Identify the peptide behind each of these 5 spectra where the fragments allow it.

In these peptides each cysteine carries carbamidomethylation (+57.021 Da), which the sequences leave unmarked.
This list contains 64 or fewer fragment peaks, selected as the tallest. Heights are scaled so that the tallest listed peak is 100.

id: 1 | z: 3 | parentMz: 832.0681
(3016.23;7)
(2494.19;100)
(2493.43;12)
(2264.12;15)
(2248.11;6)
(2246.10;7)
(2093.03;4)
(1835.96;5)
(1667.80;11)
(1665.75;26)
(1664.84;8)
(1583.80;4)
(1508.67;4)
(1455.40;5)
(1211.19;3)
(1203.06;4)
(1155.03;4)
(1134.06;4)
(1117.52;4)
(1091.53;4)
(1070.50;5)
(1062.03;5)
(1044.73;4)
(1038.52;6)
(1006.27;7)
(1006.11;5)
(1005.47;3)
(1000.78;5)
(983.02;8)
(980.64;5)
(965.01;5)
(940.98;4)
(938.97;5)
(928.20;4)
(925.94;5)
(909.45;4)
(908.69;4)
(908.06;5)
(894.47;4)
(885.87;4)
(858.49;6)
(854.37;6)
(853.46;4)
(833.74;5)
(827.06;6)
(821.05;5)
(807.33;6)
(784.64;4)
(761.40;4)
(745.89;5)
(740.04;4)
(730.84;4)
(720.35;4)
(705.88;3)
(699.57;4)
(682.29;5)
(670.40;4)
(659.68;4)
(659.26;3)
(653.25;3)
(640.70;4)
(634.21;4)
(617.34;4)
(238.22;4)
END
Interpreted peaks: 617.34 [y_5], 858.49 [y_8 +AAV], 745.89 [y_13 2+], 1835.96 [y_15 +MK[+86.0368]], 2093.03 [y_17 +EQ], 2264.12 [y_19 +GN], 659.26 [b_6], 1117.52 [b_9 +MK[+86.0368]L], 854.37 [b_14 2+], 1038.52 [y_17-NH3 2+], 2246.10 [y_19-H2O], 2494.19 [parent]
Putative peptide: TEGNEQMK[+86.0368]LENFEAAVHLYGK
Estimated probability: 0.35
Competing matches: other [0.65]

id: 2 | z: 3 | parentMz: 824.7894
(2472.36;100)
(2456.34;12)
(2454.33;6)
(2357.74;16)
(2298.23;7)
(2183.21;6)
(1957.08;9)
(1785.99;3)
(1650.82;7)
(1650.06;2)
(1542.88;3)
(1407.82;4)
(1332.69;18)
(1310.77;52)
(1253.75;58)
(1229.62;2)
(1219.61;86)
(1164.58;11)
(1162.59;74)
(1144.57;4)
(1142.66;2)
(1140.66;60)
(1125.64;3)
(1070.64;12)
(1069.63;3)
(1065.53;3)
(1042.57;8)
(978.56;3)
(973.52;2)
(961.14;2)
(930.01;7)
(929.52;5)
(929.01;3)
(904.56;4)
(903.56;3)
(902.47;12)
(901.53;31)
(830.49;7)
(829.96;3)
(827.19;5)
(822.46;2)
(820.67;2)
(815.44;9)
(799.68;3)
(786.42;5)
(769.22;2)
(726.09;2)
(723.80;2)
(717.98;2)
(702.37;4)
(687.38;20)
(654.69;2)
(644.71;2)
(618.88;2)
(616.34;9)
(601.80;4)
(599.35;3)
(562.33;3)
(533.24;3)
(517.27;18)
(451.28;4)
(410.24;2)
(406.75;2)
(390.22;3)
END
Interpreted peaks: 517.27 [y_4], 616.34 [y_5 +V], 687.38 [y_6 +A], 815.44 [y_7 +Q], 902.47 [y_8 +S], 1065.53 [y_9 +Y], 1162.59 [y_10 +P], 1219.61 [y_11 +G], 1332.69 [y_12 +I], 702.37 [y_13 2+ +A], 786.42 [y_15 2+ +PA], 830.49 [b_7], 901.53 [b_8 +A], 1069.63 [b_10 +PA], 1140.66 [b_11 +A], 1253.75 [b_12 +I], 1310.77 [b_13 +G], 1407.82 [b_14 +P], 1785.99 [b_17 +YSQ], 929.01 [b_18 2+ +A], 1042.57 [b_20 2+ +VQ], 2183.21 [b_21 +V], 2298.23 [b_22 +D], 1144.57 [y_10-H2O], 601.80 [y_11-NH3 2+], 406.75 [b_7-H2O 2+], 2472.36 [parent], 410.24 [int. PAAIG]
Putative peptide: KVISTTK[+72.0211]APAAIGPYSQAVQVDR
Estimated probability: 0.80
Competing matches: K[+72.0211]VISTTKAPAAIGPYSQAVQVDR [0.10]
Same sequence; the site is what is uncertain.

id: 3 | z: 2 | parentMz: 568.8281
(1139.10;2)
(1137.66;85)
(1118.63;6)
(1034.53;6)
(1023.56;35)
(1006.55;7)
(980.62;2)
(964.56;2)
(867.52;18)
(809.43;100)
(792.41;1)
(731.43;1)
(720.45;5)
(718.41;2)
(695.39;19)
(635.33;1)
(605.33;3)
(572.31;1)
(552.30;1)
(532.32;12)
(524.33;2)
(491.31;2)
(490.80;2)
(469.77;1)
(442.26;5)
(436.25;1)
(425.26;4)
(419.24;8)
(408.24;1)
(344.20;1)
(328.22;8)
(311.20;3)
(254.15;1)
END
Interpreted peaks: 419.24 [y_3 +LMR], 532.32 [y_4 +I], 695.39 [y_5 +Y], 809.43 [y_6 +N], 1023.56 [y_7 +K[+86.0368]], 328.22 [b_2 +IK[+86.0368]], 442.26 [b_3 +N], 605.33 [b_4 +Y], 718.41 [b_5 +I], 792.41 [y_6-NH3], 311.20 [b_2-NH3]
Putative peptide: IK[+86.0368]NYILMR
Estimated probability: 0.90

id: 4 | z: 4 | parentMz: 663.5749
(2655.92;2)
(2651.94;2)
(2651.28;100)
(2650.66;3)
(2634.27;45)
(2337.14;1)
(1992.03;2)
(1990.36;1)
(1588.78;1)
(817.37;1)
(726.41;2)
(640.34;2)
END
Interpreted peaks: 726.41 [y_6], 1588.78 [y_12], 2337.14 [y_18], 817.37 [b_6], 2651.28 [parent]
Putative peptide: QWHVEHFVCAK[+86.0368]CEKPFLGHR
Estimated probability: 0.20
Competing matches: QWHVEHFVCAKCEK[+86.0368]PFLGHR [0.15]; other [0.65]
Same sequence; the site is what is uncertain.

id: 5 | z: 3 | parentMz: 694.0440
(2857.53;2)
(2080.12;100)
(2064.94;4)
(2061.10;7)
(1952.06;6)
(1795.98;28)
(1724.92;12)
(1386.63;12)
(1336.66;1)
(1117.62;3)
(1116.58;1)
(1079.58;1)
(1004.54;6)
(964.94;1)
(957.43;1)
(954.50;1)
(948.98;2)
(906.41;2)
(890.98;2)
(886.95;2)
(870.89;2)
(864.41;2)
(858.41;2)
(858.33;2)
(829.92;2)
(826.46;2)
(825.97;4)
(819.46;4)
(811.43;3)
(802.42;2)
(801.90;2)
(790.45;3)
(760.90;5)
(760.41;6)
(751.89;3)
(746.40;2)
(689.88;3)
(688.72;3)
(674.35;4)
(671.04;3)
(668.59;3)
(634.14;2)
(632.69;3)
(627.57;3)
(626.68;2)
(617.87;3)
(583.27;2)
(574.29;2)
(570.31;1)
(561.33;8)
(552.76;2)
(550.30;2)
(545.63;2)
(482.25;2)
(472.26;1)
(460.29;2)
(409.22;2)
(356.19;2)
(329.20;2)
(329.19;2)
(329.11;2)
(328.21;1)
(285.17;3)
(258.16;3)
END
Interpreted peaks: 460.29 [y_3 +AK[+86.0368]R], 561.33 [y_4 +T], 1004.54 [y_8], 1117.62 [y_9 +L], 819.46 [y_14 2+], 1724.92 [y_15 +S], 1795.98 [y_16 +A], 1952.06 [y_18 +GV], 356.19 [b_5], 482.25 [b_11 2+], 760.41 [b_16 2+], 329.20 [y_5-NH3 2+], 550.30 [y_9-H2O 2+], 751.89 [b_16-NH3 2+], 802.42 [b_17-NH3 2+], 2080.12 [parent]
Putative peptide: AGGVASGLNHVLTNDLTAK[+86.0368]R
Estimated probability: 0.40
Competing matches: other [0.60]

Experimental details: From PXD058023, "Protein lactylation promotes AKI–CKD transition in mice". The specimen is from Mus musculus. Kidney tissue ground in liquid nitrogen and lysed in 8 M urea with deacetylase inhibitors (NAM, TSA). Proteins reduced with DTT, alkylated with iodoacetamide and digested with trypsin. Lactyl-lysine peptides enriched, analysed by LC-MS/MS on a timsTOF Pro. Digestion was done with trypsin. Instrument: timsTOF Pro. Fragment m/z values are singly charged equivalents where a charge could be assigned, and as recorded otherwise.